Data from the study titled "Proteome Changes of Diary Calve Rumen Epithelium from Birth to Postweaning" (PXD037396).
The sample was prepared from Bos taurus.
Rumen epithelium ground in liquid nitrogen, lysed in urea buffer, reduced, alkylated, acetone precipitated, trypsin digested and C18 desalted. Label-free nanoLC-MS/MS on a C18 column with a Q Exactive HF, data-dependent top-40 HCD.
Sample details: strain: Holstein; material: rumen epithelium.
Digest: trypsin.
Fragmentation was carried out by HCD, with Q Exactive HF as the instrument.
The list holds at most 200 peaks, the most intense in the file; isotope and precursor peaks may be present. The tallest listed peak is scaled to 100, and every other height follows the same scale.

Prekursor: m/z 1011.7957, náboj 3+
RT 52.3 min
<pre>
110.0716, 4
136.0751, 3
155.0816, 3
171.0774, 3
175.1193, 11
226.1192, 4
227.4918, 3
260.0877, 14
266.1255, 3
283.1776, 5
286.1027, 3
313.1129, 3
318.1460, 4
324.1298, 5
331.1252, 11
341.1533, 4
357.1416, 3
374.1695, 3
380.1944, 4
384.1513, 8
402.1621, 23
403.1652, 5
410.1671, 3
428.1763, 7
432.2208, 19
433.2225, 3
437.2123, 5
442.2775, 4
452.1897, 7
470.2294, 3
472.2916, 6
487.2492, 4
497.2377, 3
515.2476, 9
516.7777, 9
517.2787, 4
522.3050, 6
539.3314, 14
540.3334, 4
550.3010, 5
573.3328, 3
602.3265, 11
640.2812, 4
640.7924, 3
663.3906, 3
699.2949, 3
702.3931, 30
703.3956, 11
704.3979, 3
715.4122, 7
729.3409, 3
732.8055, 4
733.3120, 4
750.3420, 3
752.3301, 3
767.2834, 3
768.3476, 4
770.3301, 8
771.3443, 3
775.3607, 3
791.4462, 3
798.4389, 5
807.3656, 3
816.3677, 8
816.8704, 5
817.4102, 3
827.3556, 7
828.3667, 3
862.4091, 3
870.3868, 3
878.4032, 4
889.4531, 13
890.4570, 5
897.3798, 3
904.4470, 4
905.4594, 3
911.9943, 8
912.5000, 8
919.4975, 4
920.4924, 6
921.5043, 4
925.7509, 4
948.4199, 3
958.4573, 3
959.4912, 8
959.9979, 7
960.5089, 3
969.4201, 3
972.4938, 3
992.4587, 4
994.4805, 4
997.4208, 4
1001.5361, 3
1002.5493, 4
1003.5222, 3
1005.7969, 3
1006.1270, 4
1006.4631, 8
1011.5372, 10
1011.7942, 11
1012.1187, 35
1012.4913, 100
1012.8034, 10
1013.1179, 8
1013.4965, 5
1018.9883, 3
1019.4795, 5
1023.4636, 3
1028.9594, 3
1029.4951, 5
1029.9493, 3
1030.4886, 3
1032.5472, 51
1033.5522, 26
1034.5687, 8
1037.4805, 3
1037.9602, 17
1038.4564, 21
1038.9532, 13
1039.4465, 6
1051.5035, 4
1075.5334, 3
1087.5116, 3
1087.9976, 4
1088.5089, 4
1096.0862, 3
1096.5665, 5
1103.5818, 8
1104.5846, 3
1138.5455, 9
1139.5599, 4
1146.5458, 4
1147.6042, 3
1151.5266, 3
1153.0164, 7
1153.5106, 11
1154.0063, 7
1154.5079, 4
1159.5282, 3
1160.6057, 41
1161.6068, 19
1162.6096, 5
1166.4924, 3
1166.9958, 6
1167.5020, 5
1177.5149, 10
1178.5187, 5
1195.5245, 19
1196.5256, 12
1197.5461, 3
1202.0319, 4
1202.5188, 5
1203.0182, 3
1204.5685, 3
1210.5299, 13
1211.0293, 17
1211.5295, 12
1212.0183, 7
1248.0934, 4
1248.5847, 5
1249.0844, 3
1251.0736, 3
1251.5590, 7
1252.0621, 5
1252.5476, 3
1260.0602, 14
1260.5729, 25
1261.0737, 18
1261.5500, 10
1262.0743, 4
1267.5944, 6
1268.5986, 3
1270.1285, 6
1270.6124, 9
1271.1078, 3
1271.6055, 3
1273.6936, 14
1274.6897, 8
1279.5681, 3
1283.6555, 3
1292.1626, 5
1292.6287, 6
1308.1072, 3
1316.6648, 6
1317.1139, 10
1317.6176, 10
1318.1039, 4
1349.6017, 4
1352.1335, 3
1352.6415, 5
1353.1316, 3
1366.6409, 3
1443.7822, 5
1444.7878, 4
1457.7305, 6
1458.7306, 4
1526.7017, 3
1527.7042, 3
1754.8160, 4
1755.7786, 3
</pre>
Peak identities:
imm. Y: 136.0751
y1: 175.1193
b3: 260.0877
PGK internal: 283.1776
b4-H2O: 313.1129
b4: 331.1252
a5: 374.1695
b5-H2O: 384.1513
b5: 402.1621
b5 M+1: 403.1652
y4: 442.2775
a6: 487.2492
b6-H2O: 497.2377
b6: 515.2476
y5-NH3: 522.3050
y5: 539.3314
y5 M+1: 540.3334
b13^2: 640.2812
y6: 702.3931
y6 M+1: 703.3956
y6 M+2: 704.3979
b8: 767.2834
y7: 817.4102
y8: 904.4470
b18^2: 948.4199
b10: 997.4208
prec-H2O^3: 1005.7969
prec-H2O^3 M+1: 1006.1270
prec-H2O^3 M+2: 1006.4631
prec^3: 1011.7942
y18^2: 1018.9883
y9: 1051.5035
y10: 1138.5455
b22^2: 1166.4924
b22^2 M+1: 1166.9958
b22^2 M+2: 1167.5020
y21-NH3^2: 1202.0319
y21^2: 1210.5299
y21^2 M+1: 1211.0293
y21^2 M+2: 1211.5295
y22-H2O^2: 1251.0736
y22-NH3^2: 1251.5590
y22-NH3^2 M+1: 1252.0621
y22^2: 1260.0602
y22^2 M+1: 1260.5729
y22^2 M+2: 1261.0737
b13-H2O: 1261.5500
y11: 1267.5944
y11 M+1: 1268.5986
b13: 1279.5681
y23-NH3^2: 1308.1072
y24^2: 1352.1335
y24^2 M+1: 1352.6415
y24^2 M+2: 1353.1316
y12: 1366.6409
y13: 1526.7017
y13 M+1: 1527.7042
y15: 1754.8160
Putative IDs:
1. SGDAAIVDMVPGKPMC[Carbamidomethyl]VESFSDYPPLGR plus a potassium ion in place of a proton (+37.956 Da), site not determined, 90%
Precursor neutral mass: 3032.365 Da